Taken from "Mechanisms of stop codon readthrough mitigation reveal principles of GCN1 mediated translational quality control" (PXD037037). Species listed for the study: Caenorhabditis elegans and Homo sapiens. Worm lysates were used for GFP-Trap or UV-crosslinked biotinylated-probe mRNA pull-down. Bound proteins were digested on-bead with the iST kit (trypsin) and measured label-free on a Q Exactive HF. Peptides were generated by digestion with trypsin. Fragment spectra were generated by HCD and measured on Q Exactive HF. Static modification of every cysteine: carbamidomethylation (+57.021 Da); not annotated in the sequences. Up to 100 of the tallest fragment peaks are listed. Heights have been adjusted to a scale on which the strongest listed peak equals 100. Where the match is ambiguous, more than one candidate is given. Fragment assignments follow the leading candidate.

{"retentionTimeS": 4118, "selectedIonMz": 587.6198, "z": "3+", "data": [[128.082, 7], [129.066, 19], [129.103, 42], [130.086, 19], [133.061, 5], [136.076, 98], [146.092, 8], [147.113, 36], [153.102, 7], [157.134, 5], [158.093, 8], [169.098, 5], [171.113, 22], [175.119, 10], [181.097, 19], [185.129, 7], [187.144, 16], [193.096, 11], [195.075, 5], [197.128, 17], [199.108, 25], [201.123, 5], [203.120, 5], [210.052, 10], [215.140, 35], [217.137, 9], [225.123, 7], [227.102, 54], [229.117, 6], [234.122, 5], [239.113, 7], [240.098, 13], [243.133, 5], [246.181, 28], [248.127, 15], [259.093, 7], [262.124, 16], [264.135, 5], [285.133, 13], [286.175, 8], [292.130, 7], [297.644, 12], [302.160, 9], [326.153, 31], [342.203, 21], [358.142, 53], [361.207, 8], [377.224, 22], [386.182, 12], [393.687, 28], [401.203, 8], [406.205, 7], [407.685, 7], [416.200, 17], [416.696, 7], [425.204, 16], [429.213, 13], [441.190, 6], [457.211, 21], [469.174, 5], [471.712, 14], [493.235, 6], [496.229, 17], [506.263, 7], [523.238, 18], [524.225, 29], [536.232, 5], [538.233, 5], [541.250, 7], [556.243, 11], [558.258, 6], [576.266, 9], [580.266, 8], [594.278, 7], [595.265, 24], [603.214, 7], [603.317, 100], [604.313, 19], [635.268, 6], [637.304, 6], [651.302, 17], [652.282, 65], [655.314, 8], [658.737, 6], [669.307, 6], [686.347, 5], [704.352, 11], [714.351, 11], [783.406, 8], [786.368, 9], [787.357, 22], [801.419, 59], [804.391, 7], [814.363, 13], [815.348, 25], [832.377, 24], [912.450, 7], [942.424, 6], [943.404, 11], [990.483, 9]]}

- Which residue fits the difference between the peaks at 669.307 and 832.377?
  Between the peaks lies a gap of 163.070, matching tyrosine (Y), for which the residue mass is 163.063.

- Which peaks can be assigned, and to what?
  [(129.066, "internal AG"), (129.103, "y1-H2O"), (130.086, "y1-NH3"), (136.076, "Y immonium"), (147.113, "y1"), (171.113, "internal PT-CO"), (181.097, "internal PT-H2O"), (199.108, "internal PT"), (227.102, "internal PE"), (239.113, "b2-H2O"), (240.098, "b2-NH3"), (246.181, "y2"), (262.124, "b4-H2O++"), (264.135, "internal YQ-CO"), (285.133, "internal FH"), (292.130, "internal YQ"), (297.644, "b5-H2O++"), (302.160, "y5++"), (326.153, "b6-H2O++"), (358.142, "internal PEM"), (377.224, "y3"), (386.182, "b3-H2O"), (407.685, "b7-H2O++"), (416.696, "b7++"), (425.204, "internal PTPE"), (457.211, "internal PEMV"), (471.712, "b8-H2O++"), (506.263, "y4"), (523.238, "b4-H2O"), (524.225, "b4-NH3"), (541.250, "b4"), (556.243, "internal PTPEM"), (594.278, "b5-H2O"), (595.265, "b5-NH3"), (603.317, "y5"), (651.302, "b6-H2O"), (652.282, "b6-NH3"), (655.314, "internal PTPEMV"), (669.307, "b6"), (686.347, "y6-H2O"), (704.352, "y6"), (783.406, "y7-H2O"), (801.419, "y7"), (814.363, "b7-H2O"), (815.348, "b7-NH3"), (832.377, "b7"), (912.450, "y8-NH3"), (942.424, "b8-H2O"), (943.404, "b8-NH3")]

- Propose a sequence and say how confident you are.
  QQFHAGYQPTPEMVK [0.99]

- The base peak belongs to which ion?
  The signal at m/z 603.317 is annotated y5: the last 5 residues (PEMVK), charge 1+.